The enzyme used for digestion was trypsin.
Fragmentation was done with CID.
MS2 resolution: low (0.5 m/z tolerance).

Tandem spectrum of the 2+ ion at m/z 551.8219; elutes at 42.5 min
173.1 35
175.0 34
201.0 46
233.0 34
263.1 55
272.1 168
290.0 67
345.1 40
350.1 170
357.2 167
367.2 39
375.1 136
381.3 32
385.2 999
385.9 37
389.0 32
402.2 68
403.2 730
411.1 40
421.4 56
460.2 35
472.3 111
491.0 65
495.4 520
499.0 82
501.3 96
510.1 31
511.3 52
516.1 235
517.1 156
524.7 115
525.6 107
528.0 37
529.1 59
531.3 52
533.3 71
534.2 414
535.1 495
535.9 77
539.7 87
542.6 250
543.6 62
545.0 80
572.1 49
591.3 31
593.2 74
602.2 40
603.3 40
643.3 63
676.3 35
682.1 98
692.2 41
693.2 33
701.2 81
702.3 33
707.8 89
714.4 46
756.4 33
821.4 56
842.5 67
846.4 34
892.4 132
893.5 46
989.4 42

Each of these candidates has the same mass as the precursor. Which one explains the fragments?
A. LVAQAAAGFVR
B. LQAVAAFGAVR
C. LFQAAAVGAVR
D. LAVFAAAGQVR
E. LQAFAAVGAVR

The answer is C, LFQAAAVGAVR.

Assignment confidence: 99%
Ions assigned:
175.0,y(1)
233.0,a(2)
345.1,y(3)
385.2,y(4)-NH3
402.2,y(4)
460.2,b(4)
495.4,y(10) 2+
501.3,y(5)
531.3,b(5)
542.6,p-H2O 2+
602.2,b(6)
643.3,y(7)
701.2,b(7)
702.3,b(7) M+1
714.4,y(8)
842.5,y(9)